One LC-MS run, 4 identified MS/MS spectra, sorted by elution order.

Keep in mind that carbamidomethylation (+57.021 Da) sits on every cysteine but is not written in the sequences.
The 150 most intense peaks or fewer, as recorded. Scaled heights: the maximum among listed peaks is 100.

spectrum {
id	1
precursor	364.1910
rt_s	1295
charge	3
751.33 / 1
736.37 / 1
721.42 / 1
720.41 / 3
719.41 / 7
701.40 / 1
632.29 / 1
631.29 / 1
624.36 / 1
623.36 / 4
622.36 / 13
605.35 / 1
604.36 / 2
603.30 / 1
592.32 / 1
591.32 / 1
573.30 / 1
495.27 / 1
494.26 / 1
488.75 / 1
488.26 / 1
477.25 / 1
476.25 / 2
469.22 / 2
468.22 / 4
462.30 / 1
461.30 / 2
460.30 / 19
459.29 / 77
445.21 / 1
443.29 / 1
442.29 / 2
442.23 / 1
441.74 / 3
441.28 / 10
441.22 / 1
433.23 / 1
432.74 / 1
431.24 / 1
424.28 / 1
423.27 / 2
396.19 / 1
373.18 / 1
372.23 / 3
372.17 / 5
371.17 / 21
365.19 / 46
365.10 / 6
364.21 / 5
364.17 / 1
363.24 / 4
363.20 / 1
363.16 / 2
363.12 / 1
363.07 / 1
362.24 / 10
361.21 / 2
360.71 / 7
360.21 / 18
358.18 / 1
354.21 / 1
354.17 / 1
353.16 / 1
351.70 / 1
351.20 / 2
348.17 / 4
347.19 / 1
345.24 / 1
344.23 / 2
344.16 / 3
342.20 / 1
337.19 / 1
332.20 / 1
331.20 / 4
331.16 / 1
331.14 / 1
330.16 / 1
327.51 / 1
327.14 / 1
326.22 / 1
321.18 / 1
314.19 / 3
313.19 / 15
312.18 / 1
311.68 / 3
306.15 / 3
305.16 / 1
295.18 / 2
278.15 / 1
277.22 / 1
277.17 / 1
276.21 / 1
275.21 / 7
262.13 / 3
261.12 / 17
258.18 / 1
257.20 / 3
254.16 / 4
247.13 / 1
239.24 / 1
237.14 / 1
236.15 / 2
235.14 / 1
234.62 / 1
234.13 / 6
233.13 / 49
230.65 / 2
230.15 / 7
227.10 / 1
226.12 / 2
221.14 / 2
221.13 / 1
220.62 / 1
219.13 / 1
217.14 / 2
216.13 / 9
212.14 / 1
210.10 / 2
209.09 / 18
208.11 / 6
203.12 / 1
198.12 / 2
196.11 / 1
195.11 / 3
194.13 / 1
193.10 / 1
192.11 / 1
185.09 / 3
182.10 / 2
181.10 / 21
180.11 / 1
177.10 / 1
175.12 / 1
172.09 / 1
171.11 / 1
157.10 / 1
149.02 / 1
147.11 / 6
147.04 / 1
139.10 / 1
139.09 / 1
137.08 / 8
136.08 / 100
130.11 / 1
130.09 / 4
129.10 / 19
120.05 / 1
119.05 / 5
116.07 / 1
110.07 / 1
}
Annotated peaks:
129.10	y1-H2O
130.09	y1-NH3
130.11	y1-H2O iso1
136.08	imm. Y
137.08	imm. Y iso1
147.11	y1
157.10	internal PS-CO
181.10	a2
182.10	a2 iso1
185.09	internal PS
198.12	internal SK-H2O
209.09	b2
210.10	b2 iso1
216.13	internal SK
217.14	internal SK iso1
221.14	y4-H2O++
230.15	y4++
230.65	y4++ iso1
233.13	internal PY-CO
234.13	internal PY-CO iso1
235.14	internal PY-CO iso2
257.20	y2-H2O
258.18	y2-NH3
261.12	internal PY
262.13	internal PY iso1
275.21	y2
276.21	y2 iso1
277.22	y2 iso2
295.18	internal PSK-H2O
311.68	y5++
312.18	y5++ iso1
313.19	internal PSK
314.19	internal PSK iso1
344.16	a3
344.23	y3-H2O
345.24	y3-H2O iso1
351.20	y6-H2O++
351.70	y6-H2O++ iso1
358.18	internal PYP
360.21	y6++
360.71	y6++ iso1
361.21	y6++ iso2
362.24	y3
432.74	y7-H2O++
441.28	y4-H2O
441.74	y7++
445.21	internal PYPS
459.29	y4
460.30	y4 iso1
461.30	y4 iso2
462.30	y4 iso3
476.25	internal YPSK
573.30	internal PYPSK
622.36	y5
623.36	y5 iso1
624.36	y5 iso2
701.40	y6-H2O
719.41	y6
720.41	y6 iso1
721.42	y6 iso2
Putative IDs:
1) [Gln->pyro-Glu]-QPYPYPSKK	0.99
Elemental formula: C53H75N11O14 | Theoretical neutral mass: 1089.5495 Da | Cleavages seen: 7 of 8

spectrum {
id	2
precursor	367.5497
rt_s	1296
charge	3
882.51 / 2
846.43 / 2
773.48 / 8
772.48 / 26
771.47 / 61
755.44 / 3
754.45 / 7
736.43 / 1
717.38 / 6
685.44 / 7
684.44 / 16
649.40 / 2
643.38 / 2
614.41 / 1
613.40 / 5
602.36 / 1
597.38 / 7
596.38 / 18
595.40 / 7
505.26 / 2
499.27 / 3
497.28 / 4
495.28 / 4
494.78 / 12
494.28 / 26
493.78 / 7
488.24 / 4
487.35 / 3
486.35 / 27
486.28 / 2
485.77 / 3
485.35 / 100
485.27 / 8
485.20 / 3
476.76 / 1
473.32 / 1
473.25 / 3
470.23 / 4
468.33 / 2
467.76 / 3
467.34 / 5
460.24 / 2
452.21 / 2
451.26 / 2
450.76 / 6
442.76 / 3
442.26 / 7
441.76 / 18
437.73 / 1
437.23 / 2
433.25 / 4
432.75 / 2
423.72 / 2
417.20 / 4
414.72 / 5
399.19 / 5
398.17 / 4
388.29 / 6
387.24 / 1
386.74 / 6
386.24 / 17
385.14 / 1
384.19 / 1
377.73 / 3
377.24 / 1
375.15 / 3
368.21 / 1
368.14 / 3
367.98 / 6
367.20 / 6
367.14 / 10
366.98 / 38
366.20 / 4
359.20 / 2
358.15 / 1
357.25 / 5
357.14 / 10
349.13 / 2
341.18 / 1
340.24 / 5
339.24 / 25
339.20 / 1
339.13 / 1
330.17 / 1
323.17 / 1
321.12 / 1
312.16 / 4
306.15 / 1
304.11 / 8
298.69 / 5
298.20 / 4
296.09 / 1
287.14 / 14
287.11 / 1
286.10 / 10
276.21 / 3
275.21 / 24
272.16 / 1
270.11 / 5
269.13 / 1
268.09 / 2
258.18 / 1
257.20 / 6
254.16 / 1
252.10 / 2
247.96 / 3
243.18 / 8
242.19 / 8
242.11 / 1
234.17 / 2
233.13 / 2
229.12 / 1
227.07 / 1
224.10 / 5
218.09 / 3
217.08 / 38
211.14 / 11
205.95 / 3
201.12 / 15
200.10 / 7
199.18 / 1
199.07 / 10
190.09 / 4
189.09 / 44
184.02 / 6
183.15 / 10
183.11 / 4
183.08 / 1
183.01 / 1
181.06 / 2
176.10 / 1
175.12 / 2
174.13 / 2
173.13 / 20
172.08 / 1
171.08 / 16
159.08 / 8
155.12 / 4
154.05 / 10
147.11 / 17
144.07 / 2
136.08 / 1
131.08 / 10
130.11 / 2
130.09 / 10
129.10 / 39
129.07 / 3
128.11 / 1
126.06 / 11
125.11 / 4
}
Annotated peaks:
129.10	y1-H2O
130.09	y1-NH3
130.11	y1-H2O iso1
131.08	internal SA-CO
147.11	y1
159.08	internal SA
173.13	a2
174.13	a2 iso1
183.11	b2-H2O
183.15	internal PL-CO
189.09	internal SE-CO
190.09	internal SE-CO iso1
199.07	internal SE-H2O
200.10	internal AQ
201.12	b2
211.14	internal PL
217.08	internal SE
218.09	internal SE iso1
242.19	internal LK
243.18	y4++
257.20	y2-H2O
258.18	y2-NH3
269.13	internal SAQ-H2O
275.21	y2
276.21	y2 iso1
286.10	internal SES-H2O
287.11	internal SES-H2O iso1
287.14	internal SAQ
298.69	y5-NH3++
304.11	internal SES
312.16	b3-H2O
330.17	b3
339.20	internal QPL
339.24	internal PLK
340.24	internal PLK iso1
375.15	internal SESA
377.24	y7-H2O++
377.73	y7-NH3++
384.19	internal SAQP
386.24	y7++
386.74	y7++ iso1
387.24	y7++ iso2
388.29	y3
399.19	b4-H2O
417.20	b4
441.76	y8-H2O++
442.26	y8-H2O++ iso1
442.76	y8-H2O++ iso2
450.76	y8++
451.26	y8++ iso1
460.24	a5
470.23	b5-H2O
485.27	y9-H2O++
485.35	y4
485.77	y9-NH3++
486.35	y4 iso1
487.35	y4 iso2
488.24	b5
494.28	y9++
494.78	y9++ iso1
495.28	y9++ iso2
596.38	y5-NH3
597.38	y5-NH3 iso1
613.40	y5
614.41	y5 iso1
684.44	y6
685.44	y6 iso1
754.45	y7-NH3
755.44	y7-NH3 iso1
771.47	y7
772.48	y7 iso1
773.48	y7 iso2
882.51	y8-H2O
Putative IDs:
1) LSESAQPLKK	0.99
Elemental formula: C48H85N13O16 | Theoretical neutral mass: 1099.6237 Da | Cleavages seen: 9 of 9

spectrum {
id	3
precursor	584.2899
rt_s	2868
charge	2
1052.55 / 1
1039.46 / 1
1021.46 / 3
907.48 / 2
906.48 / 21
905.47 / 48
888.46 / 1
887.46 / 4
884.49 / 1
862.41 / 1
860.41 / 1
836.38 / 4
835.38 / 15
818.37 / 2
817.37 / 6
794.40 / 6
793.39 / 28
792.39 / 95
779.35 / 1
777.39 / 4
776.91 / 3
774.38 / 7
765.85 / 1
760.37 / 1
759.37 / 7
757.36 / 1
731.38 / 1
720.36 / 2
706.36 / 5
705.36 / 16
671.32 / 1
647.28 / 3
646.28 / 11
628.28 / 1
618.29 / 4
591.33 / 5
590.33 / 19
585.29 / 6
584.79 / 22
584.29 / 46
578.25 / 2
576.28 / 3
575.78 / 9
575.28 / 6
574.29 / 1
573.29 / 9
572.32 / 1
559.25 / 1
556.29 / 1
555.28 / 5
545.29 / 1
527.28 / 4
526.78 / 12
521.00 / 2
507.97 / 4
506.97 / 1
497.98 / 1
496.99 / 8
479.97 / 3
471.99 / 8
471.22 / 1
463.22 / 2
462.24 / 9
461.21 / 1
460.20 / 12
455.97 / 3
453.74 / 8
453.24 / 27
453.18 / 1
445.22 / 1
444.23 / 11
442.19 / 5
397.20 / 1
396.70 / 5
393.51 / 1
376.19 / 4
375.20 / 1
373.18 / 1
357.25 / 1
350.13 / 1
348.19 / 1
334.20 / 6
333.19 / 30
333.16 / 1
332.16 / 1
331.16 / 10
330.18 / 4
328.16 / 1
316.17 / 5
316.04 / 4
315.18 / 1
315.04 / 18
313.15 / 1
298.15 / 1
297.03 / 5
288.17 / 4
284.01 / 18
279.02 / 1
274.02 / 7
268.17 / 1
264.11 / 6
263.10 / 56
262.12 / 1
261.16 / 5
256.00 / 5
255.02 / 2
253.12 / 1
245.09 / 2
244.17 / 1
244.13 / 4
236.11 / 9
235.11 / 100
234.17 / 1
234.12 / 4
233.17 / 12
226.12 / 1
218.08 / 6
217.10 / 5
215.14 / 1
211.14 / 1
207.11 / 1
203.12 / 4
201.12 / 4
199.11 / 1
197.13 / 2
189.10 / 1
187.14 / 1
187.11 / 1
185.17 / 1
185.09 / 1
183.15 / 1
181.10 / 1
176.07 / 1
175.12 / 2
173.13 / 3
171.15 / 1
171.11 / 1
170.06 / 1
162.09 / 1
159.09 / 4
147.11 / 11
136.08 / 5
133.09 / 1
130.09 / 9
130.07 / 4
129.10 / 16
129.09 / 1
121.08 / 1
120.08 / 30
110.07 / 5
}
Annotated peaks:
120.08	imm. F
121.08	imm. F iso1
129.10	y1-H2O
130.09	y1-NH3
147.11	y1
159.09	imm. W
173.13	internal IS-CO
201.12	internal IS
233.17	internal FI-CO
234.17	internal FI-CO iso1
235.11	a2
236.11	a2 iso1
244.13	internal DK
245.09	b2-H2O
261.16	internal FI
263.10	b2
264.11	b2 iso1
313.15	internal SDK-H2O
315.18	y2-H2O
316.17	y2-NH3
331.16	internal SDK
332.16	internal SDK iso1
333.19	y2
334.20	y2 iso1
348.19	a3
376.19	b3
396.70	y6++
397.20	y6++ iso1
444.23	y3-H2O
453.24	y7++
453.74	y7++ iso1
460.20	internal SDKE
461.21	internal SDKE iso1
462.24	y3
526.78	y8++
527.28	y8++ iso1
559.25	internal DKEW
572.32	y4-H2O
575.28	parent-H2O++
575.78	parent-NH3++
576.28	parent-NH3++ iso1
578.25	b5
584.29	parent++
584.79	parent++ iso1
585.29	parent++ iso2
590.33	y4
705.36	y5
706.36	y5 iso1
774.38	y6-H2O
792.39	y6
793.39	y6 iso1
794.40	y6 iso2
817.37	b7-H2O
818.37	b7-H2O iso1
835.38	b7
836.38	b7 iso1
887.46	y7-H2O
888.46	y7-H2O iso1
905.47	y7
906.48	y7 iso1
907.48	y7 iso2
1021.46	b8
1052.55	y8
Putative IDs:
1) N[Deamidated]FISDKEWK	0.99
Elemental formula: C54H78N12O17 | Theoretical neutral mass: 1166.5608 Da | Cleavages seen: 8 of 8

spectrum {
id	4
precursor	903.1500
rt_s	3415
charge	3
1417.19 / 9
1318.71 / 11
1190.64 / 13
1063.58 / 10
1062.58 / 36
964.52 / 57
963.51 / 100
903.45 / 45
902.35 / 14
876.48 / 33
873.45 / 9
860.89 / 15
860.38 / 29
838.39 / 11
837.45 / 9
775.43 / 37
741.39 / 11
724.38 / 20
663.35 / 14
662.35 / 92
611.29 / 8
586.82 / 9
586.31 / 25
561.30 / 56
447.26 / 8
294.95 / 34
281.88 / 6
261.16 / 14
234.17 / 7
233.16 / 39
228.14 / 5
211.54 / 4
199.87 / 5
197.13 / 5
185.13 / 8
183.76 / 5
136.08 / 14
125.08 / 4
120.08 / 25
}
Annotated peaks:
136.08	imm. Y
185.13	b2
228.14	internal NI
561.30	y5
611.29	b6-NH3
662.35	y6
663.35	y6 iso1
724.38	b7-NH3
741.39	b7
775.43	y7
837.45	b8-NH3
876.48	y8
963.51	y9
964.52	y9 iso1
1062.58	y10
1063.58	y10 iso1
1190.64	y11
1318.71	y13
Putative IDs:
1) IANSQNILATYLSGAQVSTITPTSTR	0.90
Elemental formula: C116H195N33O41 | Theoretical neutral mass: 2706.4188 Da | Cleavages seen: 10 of 25

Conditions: Sample species: Homo sapiens. Fragmentation used: HCD.